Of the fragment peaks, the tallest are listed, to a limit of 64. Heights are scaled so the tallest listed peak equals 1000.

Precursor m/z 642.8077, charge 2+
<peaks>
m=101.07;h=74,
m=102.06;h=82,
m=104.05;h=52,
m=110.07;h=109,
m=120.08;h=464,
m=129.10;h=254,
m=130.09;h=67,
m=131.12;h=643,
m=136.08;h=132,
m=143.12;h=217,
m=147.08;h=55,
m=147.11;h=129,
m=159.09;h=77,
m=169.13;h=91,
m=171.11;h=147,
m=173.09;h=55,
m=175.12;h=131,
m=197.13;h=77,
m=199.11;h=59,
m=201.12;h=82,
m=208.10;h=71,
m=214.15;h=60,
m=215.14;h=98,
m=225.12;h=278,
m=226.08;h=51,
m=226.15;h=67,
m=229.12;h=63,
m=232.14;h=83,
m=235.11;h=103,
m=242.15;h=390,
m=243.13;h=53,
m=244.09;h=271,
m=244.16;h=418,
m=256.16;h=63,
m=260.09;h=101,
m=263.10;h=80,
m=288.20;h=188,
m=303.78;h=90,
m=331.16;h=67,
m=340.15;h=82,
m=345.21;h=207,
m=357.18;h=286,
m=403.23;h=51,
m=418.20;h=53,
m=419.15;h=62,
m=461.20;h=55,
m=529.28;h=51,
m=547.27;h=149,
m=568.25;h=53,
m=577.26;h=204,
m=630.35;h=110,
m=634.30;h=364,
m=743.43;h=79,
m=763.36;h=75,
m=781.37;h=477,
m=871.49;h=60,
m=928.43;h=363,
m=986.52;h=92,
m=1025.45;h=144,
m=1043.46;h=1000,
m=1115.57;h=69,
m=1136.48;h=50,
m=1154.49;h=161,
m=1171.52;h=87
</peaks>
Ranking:
#1 LQDFFSSDTPK - 0.99
Elemental formula: C58H85N13O20; Theoretical neutral mass: 1283.6034 Da; Explained intensity: 65%; Bonds covered: 9 of 10; Protein match: Major antigen-like (LOC116302485, A0A6P8ILG1); Observed mass: 1283.601 Da
What each peak is:
101.07: immonium Q
120.08: immonium F
129.10: y1-H2O+
130.09: y1-NH3+
147.11: y1+
171.11: internal TP-CO
199.11: internal TP
214.15: a2+
225.12: b2-NH3+
226.15: y2-H2O+
235.11: internal FS
242.15: b2+
244.09: internal QD
244.16: y2+
263.10: internal DF
340.15: b3-NH3+
345.21: y3+
357.18: b3+
547.27: y5+
577.26: y10-H2O++
634.30: y6+
763.36: y7-H2O+
781.37: y7+
928.43: y8+
1025.45: y9-H2O+
1043.46: y9+
1154.49: y10-NH3+
1171.52: y10+

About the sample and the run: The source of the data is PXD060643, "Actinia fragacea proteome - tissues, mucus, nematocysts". Source species: Actinia fragacea. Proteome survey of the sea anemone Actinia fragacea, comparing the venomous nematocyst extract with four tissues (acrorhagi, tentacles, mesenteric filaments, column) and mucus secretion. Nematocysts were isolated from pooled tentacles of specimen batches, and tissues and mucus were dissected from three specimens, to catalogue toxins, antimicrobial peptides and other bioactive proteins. Conditions of this sample: extract: SDT buffer protein extract, trypsin digest. Proteins were digested with trypsin. The peptide ions were fragmented by HCD; the mass spectrometer was Q Exactive HF.